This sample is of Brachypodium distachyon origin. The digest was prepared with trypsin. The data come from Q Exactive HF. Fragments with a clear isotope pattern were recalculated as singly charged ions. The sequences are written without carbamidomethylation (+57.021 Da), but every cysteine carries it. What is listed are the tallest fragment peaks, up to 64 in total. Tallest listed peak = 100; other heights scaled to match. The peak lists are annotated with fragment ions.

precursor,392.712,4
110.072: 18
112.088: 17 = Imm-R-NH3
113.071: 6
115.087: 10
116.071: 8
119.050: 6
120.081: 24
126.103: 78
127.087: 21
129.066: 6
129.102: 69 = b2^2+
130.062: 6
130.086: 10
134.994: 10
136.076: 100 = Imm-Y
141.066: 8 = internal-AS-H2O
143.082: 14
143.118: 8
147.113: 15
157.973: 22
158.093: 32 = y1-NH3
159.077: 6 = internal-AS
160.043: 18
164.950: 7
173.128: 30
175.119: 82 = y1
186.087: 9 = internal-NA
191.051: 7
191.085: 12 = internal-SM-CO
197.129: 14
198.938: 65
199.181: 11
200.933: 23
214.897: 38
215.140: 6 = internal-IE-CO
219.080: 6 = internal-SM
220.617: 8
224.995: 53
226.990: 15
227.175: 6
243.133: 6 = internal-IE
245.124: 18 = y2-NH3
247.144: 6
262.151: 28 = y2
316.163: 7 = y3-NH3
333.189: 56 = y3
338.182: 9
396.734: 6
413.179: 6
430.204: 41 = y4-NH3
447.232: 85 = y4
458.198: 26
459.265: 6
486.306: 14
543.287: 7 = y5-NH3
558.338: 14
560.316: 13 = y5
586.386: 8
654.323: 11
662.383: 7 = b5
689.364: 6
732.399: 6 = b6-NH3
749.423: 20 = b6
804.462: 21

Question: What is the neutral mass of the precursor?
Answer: Taking the proton mass 1.00728 off the m/z and then multiplying by 4 gives 1566.819 Da.

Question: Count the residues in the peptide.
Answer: Residue count: 13.

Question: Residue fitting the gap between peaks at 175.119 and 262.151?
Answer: Taking the difference yields 87.032, in agreement with serine (S), residue mass 87.032.

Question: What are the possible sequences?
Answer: KKIEYSMQLNASR
P(correct): 0.99